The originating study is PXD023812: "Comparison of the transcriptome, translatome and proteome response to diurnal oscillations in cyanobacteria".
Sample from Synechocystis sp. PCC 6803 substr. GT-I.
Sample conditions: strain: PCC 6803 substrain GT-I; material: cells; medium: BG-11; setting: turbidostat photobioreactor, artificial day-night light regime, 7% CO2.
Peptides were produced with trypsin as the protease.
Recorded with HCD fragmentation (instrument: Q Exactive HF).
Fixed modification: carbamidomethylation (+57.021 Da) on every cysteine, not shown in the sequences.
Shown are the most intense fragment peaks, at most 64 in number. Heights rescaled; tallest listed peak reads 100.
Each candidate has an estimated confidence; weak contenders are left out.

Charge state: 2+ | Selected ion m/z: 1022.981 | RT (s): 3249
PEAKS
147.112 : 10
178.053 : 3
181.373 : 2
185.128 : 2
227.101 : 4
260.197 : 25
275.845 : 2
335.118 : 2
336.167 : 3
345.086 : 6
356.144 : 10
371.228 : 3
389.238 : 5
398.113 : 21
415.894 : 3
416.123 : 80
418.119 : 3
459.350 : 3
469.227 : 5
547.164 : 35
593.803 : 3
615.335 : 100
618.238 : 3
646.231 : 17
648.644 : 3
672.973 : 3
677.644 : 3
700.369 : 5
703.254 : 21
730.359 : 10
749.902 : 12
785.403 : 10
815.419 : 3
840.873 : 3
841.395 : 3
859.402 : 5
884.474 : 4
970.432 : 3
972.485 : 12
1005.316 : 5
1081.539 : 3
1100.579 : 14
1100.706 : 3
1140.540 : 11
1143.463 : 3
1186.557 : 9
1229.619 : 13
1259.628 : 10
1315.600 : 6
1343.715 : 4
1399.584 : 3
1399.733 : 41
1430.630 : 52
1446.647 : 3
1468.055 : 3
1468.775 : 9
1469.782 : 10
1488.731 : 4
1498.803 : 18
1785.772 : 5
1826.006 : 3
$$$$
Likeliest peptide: CN[Ammonia-loss]SAMVGLEKLEDPEEIK, more likely than not, 70%
Neutral mass: 2043.947 Da
Explained peaks: 615.335 [y5], 416.123 [b4], 1430.630 [b13], 1399.733 [y12], 547.164 [b5], 260.197 [y2], 703.254 [b7], 398.113 [b4-H2O], 1498.803 [y13], 646.231 [b6], 1100.579 [y9], 1229.619 [y10], 972.485 [y8], 749.902 [y13²⁺], 147.112 [y1], 730.359 [y6], 356.144 [internal PEE], 1186.557 [b11], 345.086 [b3], 1315.600 [b12], 469.227 [internal PEEI], 859.402 [y7], 1785.772 [b16], 389.238 [y3], 700.369 [y12²⁺], 227.101 [internal PE], 371.228 [y3-H2O], 841.395 [y7-H2O], 815.419 [y14²⁺], 618.238 [a6]